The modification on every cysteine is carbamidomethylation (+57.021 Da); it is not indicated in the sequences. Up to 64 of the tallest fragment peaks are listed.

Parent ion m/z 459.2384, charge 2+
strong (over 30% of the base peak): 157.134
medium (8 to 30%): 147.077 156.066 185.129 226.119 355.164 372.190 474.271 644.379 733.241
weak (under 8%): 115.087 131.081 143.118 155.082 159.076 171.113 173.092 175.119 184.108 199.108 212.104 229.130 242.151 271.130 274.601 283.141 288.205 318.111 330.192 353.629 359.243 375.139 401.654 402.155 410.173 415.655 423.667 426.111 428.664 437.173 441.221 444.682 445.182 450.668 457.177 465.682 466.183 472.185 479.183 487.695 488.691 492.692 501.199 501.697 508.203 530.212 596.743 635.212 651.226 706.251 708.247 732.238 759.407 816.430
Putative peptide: TGDGIDALR
Confidence in the match: very likely, 90%
Close rivals: none in contention
Modified residues: none; Formula: C37H64N12O15; Calculated monoisotopic mass: 916.4614 Da; Precursor mass error: +0.9 ppm; Matched intensity: 15%; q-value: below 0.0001; From protein: GTPase HflX (hflX, O33230); Organism: Mycobacterium tuberculosis; Neutral mass: 916.462 Da; Stretches of unproven order: G4-I5
Fragment matches:
* 175.119 = y1
* 288.205 = y2
* 359.243 = y3
* 474.271 = y4
* 644.379 = y6
* 759.407 = y7
* 816.430 = y8
* 159.076 = b2
* 229.130 = y4-NH3^2+
* 131.081 = a2

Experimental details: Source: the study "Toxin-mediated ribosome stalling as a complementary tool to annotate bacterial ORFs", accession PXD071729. Sample: Mycobacterium tuberculosis H37Rv. The protease used was trypsin. The experiment used Orbitrap Eclipse as its mass spectrometer.